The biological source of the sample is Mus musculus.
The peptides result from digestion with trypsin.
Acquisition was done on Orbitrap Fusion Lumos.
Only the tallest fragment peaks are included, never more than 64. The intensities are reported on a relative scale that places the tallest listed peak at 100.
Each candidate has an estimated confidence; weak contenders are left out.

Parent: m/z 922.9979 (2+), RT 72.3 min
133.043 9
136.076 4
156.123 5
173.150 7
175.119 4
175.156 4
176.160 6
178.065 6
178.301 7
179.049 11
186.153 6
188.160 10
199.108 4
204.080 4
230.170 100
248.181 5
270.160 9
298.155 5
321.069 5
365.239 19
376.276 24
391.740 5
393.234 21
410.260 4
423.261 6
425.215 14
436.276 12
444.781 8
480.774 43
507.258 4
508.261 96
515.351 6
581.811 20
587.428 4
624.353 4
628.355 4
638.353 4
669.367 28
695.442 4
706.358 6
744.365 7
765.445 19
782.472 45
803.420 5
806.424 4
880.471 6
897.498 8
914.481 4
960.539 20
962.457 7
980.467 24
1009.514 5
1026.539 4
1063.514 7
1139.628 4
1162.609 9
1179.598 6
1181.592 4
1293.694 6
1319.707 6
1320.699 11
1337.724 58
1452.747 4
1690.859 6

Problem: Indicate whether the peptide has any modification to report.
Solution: Yes. To be listed: a TMT 6/10/11-plex tag on the N-terminus and a TMT 6/10/11-plex tag on K11.

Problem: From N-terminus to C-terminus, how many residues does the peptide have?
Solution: 11 amino acid residues.

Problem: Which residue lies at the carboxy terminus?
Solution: Residue: lysine (K).

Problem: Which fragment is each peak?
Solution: 376.276 -> y1 +K(tmt) | 695.442 -> y3 +YR | 782.472 -> y4 +S | 897.498 -> y5 +D | 1026.539 -> y6 +E | 1139.628 -> y7 +I | 1337.724 -> y9 +PT | 669.367 -> y9(2+) | 1452.747 -> y10 +D | 393.234 -> b1 +(tmt)-Y | 508.261 -> b2 +D | 706.358 -> b4 +PT | 1063.514 -> b7 +IED | 515.351 -> y2-NH3 | 765.445 -> y4-NH3 | 880.471 -> y5-NH3 | 1009.514 -> y6-NH3 | 1319.707 -> y9-H2O | 1320.699 -> y9-NH3 | 365.239 -> a1 | 914.481 -> parent-NH3(2+) | 199.108 -> int(PT) | 136.076 -> imm Y | 230.170 -> tag ion

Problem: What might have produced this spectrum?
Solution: (tmt)-YDPTIEDSYRK(tmt), probability 0.99

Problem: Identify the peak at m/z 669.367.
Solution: m/z 669.367, ion y9(2+), the last 9 residues (PTIEDSYRK), charge 2+.

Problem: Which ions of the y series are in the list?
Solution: y1, y3, y4, y5, y6, y7, y9 and y10.

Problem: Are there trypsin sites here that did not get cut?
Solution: Total missed: 1 (after R10).